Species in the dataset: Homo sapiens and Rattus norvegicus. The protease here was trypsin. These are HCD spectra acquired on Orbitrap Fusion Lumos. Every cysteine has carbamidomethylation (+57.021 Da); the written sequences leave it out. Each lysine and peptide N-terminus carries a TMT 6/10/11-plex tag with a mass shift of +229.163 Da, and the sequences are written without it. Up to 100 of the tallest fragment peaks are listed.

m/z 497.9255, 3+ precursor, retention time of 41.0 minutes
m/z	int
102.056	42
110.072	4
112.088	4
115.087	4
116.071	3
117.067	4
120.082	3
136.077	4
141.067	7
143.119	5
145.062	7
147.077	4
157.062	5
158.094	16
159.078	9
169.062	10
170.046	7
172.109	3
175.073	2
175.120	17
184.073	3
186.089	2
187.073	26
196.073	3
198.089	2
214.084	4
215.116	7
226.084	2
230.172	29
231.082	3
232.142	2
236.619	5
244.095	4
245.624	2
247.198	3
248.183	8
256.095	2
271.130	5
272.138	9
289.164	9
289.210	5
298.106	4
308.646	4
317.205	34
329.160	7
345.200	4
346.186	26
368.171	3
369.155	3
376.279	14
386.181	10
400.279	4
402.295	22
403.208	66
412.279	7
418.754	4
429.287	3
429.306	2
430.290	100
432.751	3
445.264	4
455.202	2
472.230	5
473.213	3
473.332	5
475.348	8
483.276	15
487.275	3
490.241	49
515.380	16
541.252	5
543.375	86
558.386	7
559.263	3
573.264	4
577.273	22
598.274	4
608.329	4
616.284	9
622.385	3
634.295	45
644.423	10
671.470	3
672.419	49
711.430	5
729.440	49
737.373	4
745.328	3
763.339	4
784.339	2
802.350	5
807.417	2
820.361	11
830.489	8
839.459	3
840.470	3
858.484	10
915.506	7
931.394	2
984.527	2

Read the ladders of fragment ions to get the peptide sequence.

The 3+ precursor at m/z 497.9255 corresponds to a neutral mass of 1490.755 Da.

y ions, from the C-terminus, starting at water plus a proton (19.018):
y1 175.120: +156.102 = R
y2 232.142: +57.022 = G
y3 289.164: +57.022 = G
y4 346.186: +57.022 = G
y5 403.208: +57.022 = G
y6 490.241: +87.033 = S
y7 577.273: +87.032 = S
y8 634.295: +57.022 = G
y9 763.339: +129.044 = E
y10 820.361: +57.022 = G
Subtract the last y ion from the whole peptide (MH+): 671.40 = a gap that this step does not resolve

From the N-terminus, the b series, with one proton (1.007) as its origin:
b1 317.205: +316.198 = S with the terminal +229.16
b2 430.290: +113.085 = L/I
b3 543.375: +113.085 = L/I
b4 672.419: +129.044 = E
b5 729.440: +57.021 = G
b6 858.484: +129.044 = E
b7 915.506: +57.022 = G

SLLEGEGSSGGGGR matches; calculated mass 1490.753 Da. The masses do not tell L from I, so that choice is not read from the ladders.

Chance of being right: 99%
Peak annotations: imm E (102.06) | imm R-17 (112.09) | int. GS-28 (117.07) | int. GS (145.06) | int. SS-28 (147.08) | int. SS-18 (157.06) | y1-17 (158.09) | int. EG-28 (159.08) | int. EG-18 (169.06) | int. SS (175.07) | y1 (175.12) | int. EG (187.07) | y2-17 (215.12) | int. GEG-18 (226.08) | cleaved tag (230.17) | y2 (232.14) | y6-18^2 (236.62) | int. GEG (244.10) | y6^2 (245.62) | y3-17 (272.14) | y3 (289.16) | a1 (289.21) | y8-18^2 (308.65) | b1 (317.21) | y4-17 (329.16) | y4 (346.19) | y5-17 (386.18) | a2 (402.30) | y5 (403.21) | b2-18 (412.28) | b2 (430.29) | y6-18 (472.23) | y6-17 (473.21) | y6 (490.24) | a3 (515.38) | b3 (543.38) | y7-18 (559.26) | y7 (577.27) | y8-18 (616.28) | y8 (634.30) | a4 (644.42) | b4 (672.42) | b5-18 (711.43) | b5 (729.44) | y9-18 (745.33) | y9 (763.34) | y10-18 (802.35) | y10 (820.36) | a6 (830.49) | b6-18 (840.47) | b6 (858.48) | b7 (915.51) | y11-18 (931.39) | b8-18 (984.53)